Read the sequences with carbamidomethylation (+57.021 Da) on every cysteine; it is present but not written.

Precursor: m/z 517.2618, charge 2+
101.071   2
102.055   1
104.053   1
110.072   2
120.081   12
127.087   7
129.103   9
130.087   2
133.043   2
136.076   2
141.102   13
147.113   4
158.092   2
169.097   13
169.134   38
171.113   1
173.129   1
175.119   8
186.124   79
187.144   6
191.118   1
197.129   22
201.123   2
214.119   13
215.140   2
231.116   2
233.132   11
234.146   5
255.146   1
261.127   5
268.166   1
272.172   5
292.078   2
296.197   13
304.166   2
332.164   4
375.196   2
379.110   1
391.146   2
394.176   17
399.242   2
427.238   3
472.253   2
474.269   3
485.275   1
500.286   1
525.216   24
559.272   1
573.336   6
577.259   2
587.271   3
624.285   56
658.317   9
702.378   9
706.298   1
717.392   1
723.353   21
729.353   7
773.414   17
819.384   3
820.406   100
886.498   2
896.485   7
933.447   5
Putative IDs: {"NVPVVMCSK": 0.99}
Elemental formula: C43H76N12O13S2
Calculated mass: 1032.5096 Da
Precursor error: -0.6 ppm
Protein: Glycerol-3-phosphate dehydrogenase [NAD(+)], glycosomal (GPD, P90593)
Location: 110-118
Protein's organism: Trypanosoma brucei
Peak labels:
820.406	y7
186.124	a2
624.285	y5
169.134	int VP-CO
525.216	y4
197.129	int VP
723.353	y6
394.176	y3
214.119	b2
296.197	int VPV
129.103	y1-H2O
234.146	y2
147.113	y1
427.238	int PVVM
587.271	int PVVMC
130.087	y1-NH3
391.146	int VMC
292.078	int MC
133.043	imm C(cam)
231.116	int VM
379.110	int MCS
104.053	imm M

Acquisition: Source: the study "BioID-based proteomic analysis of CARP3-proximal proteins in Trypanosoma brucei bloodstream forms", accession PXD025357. The material is from Trypanosoma brucei. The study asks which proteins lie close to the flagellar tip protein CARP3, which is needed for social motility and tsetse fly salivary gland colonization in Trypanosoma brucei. Recorded for this sample: material: cells; time: bloodstream form. The digest was prepared with trypsin. MS used: Q Exactive. These are deconvoluted peaks, so an ion of higher charge, the precursor included, can appear at its 1+ m/z.